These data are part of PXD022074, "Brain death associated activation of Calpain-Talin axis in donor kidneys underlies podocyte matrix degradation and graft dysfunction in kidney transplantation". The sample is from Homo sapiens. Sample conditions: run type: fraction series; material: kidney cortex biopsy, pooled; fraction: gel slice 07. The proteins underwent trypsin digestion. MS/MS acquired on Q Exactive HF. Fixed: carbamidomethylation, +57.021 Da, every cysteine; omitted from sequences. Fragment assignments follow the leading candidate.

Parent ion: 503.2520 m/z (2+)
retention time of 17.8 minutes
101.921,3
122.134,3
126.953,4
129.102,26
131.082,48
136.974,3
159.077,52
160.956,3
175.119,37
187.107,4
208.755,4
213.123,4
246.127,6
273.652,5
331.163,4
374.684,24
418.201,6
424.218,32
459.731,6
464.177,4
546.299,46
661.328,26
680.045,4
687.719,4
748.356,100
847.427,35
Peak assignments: y6 (748.356), b2 (159.077), a2 (131.082), y4 (546.299), y1 (175.119), y7 (847.427), y7(2+) (424.218), y5 (661.328), y6(2+) (374.684), y8(2+) (459.731), y3 (418.201), y4(2+) (273.652), VS internal (187.107), y5(2+) (331.163)
Suggested sequence: SAVSDKQDR, probability 99%
Elemental formula: C39H68N14O17; Theoretical neutral mass: 1004.4887 Da; Bonds covered: 7 of 8; Organism: Homo sapiens; Precursor neutral mass: 1004.489 Da